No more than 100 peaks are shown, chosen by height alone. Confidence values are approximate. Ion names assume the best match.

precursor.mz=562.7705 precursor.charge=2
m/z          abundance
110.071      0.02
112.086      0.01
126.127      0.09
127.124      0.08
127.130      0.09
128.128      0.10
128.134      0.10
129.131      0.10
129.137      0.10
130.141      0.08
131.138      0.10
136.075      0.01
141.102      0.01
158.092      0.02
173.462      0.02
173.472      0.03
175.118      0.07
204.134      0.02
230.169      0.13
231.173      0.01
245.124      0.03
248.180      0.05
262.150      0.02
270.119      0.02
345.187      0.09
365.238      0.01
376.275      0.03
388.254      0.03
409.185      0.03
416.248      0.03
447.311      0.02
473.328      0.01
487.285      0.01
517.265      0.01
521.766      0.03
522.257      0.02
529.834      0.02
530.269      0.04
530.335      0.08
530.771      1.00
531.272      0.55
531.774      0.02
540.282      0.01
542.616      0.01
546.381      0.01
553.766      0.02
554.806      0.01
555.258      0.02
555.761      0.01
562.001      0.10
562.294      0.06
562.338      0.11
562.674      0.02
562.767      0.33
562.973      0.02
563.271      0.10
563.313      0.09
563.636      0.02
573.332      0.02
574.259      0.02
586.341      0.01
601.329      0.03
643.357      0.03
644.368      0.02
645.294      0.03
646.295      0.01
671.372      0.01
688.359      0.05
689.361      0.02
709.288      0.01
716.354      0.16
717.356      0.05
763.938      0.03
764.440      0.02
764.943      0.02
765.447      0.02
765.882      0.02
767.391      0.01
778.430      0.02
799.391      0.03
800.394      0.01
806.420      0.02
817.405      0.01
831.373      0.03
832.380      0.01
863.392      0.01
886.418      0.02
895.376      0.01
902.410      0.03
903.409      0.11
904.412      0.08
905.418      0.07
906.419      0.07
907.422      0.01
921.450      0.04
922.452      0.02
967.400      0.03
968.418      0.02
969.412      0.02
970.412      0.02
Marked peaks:
175.118	y1 +R
262.150	y2 +S
409.185	y3 +M[Oxidation]
709.288	y6 +AND
416.248	b1 +[TMT6plex]-W
487.285	b2 +A
601.329	b3 +N
716.354	b4 +D
863.392	b5 +M[Oxidation]
158.092	y1-NH3
245.124	y2-NH3
345.187	y3-CH4SO
574.259	y5-CH4SO
645.294	y6-CH4SO
799.391	b5-CH4SO
886.418	b6-CH4SO
388.254	a1
573.332	a3
688.359	a4
530.771	prec-CH4SO++
553.766	prec-H2O++
562.767	prec++
112.086	Imm-R-NH3
230.169	tag ion
126.127	reporter
127.124	reporter
127.130	reporter
128.128	reporter
128.134	reporter
129.131	reporter
129.137	reporter
130.141	reporter
131.138	reporter
231.173	tag ion M+1
531.272	prec-CH4SO++ M+1
531.774	prec-CH4SO++ M+2
563.271	prec++ M+1
646.295	y6-CH4SO M+1
689.361	a4 M+1
717.356	b4 M+1
800.394	b5-CH4SO M+1
Candidates: {"[TMT6plex]-WANDM[Oxidation]SR": "almost certain, 99%"}
Mods: a TMT 6/10/11-plex tag on the N-terminus and oxidation on M5 | Calculated monoisotopic mass: 1123.5283 Da | Error: -1.7 ppm | Bond coverage: 6 of 6 | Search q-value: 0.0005 | Protein's organism: Chaetomium thermophilum | Precursor neutral mass: 1123.526 Da | Stretches of unproven order: none

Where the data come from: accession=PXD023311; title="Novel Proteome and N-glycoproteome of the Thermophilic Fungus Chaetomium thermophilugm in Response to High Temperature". Source species: Thermochaetoides thermophila. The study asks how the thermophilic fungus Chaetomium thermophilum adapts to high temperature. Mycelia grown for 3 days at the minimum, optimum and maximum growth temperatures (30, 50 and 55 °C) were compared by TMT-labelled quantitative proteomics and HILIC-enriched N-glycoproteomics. Conditions of this sample: strain: CGMCC 3.17990; material: mycelium; medium: CCM medium; time: 3 days growth; temperature: 30, 50 and 55 °C mixed in one TMT set; fraction: 18. Digestion was done with trypsin. Mass spectrometer Q Exactive Plus, fragmentation HCD.